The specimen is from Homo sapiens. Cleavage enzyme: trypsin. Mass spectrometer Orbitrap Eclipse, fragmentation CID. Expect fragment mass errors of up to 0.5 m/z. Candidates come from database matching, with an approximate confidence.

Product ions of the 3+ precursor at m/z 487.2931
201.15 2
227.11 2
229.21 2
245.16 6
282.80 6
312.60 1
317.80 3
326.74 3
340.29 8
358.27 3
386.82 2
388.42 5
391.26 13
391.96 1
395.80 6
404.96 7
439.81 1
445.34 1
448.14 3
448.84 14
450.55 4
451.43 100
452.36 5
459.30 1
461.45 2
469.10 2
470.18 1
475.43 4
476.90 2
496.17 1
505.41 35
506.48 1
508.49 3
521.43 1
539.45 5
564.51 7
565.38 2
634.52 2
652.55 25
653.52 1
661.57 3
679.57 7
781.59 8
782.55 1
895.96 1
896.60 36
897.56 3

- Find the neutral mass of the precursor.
  1458.857 Da, where the mass equals 3 times (m/z − 1.00728).

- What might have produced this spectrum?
  [TMTpro]-FSIEDLK[TMTpro]
Reliability: 0.98

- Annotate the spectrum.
  282.80: y2 2+; 391.26: b4 2+; 404.96: y4 2+; 448.84: b5 2+; 451.43: y1; 539.45: b2; 564.51: y2; 565.38: y2 13C; 634.52: b3-H2O; 652.55: b3; 653.52: b3 13C; 661.57: y3-H2O; 679.57: y3; 781.59: b4; 782.55: b4 13C; 896.60: b5; 897.56: b5 13C

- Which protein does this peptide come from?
  Thymocyte nuclear protein 1 (THYN1, Q9P016), residues 75 to 81.

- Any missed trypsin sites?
  The peptide contains none.

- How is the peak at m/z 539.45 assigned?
  The signal at m/z 539.45 is annotated b2: the first 2 residues (FS), charge 1+.